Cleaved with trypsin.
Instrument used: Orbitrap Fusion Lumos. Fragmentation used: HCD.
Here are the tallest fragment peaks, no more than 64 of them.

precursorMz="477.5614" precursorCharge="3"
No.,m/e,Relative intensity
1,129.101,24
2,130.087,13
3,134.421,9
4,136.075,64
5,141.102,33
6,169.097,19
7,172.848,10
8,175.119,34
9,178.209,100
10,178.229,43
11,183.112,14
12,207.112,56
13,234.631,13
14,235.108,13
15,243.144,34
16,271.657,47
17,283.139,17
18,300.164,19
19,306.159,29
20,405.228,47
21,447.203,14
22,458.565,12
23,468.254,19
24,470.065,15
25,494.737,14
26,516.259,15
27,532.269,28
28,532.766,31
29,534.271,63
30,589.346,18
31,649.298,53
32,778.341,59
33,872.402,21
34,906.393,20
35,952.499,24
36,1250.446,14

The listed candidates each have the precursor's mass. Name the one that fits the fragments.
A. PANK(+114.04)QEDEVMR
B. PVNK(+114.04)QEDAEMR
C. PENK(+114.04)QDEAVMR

A.

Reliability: 99%
Fragment assignments: 141.10 = a2; 169.10 = b2; 175.12 = y1; 283.14 = b3; 306.16 = y2; 405.23 = y3; 516.26 = y4-H2O; 534.27 = y4; 649.30 = y5; 778.34 = y6; 906.39 = y7